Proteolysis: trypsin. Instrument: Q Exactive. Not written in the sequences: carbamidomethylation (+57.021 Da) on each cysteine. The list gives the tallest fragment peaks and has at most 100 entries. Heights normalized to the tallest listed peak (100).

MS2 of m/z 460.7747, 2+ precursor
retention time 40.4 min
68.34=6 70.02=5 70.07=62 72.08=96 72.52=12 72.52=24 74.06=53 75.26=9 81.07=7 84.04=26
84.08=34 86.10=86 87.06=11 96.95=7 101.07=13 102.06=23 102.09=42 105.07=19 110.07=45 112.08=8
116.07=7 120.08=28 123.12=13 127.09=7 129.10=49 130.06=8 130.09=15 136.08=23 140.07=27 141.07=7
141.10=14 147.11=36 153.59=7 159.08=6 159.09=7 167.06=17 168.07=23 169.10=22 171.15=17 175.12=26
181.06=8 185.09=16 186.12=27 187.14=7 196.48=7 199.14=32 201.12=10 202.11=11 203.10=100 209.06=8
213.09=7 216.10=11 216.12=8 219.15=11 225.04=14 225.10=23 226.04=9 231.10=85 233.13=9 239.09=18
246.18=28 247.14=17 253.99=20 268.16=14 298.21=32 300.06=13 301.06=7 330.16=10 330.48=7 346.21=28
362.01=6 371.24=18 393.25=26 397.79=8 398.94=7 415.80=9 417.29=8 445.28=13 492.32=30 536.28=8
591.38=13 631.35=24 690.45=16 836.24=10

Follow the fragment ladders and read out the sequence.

The neutral mass of the precursor (m/z 460.7747, 2+) is 919.535 Da.

The y ladder begins at 19.018 (water plus a proton) and is read from the C-terminus:
y1 147.11: +128.09 = K
y2 246.18: +99.07 = V
y3 393.25: +147.07 = F
y4 492.32: +99.07 = V
y5 591.38: +99.06 = V
y6 690.45: +99.07 = V
Last y -> MH+ (whole peptide): 230.09 = possibly E + T, or M + V

b ladder from the N-terminus, baseline proton = 1.007:
b2 231.10: +230.09 = possibly E + T, or M + V
b3 330.16: +99.06 = V

That gives <230.09>VVVFVK; these steps do not settle the rest.

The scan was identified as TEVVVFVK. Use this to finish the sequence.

230.09 Da is TE, whose residues add up to 230.090.
Total: 919.538 Da calculated, 919.535 Da from the precursor.

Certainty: near certain, 99%
Assignments: 72.08 -> Imm-V, 74.06 -> a1, 84.04 -> Imm-E-H2O, 84.08 -> Imm-K-NH3, 102.06 -> Imm-E, 120.08 -> Imm-F, 129.10 -> y1-H2O, 130.09 -> y1-NH3, 147.11 -> y1, 203.10 -> a2, 213.09 -> b2-H2O, 231.10 -> b2, 246.18 -> y2, 298.21 -> internal VVV, 330.16 -> b3, 346.21 -> internal VVF, 393.25 -> y3, 445.28 -> internal VVVF, 492.32 -> y4, 591.38 -> y5, 690.45 -> y6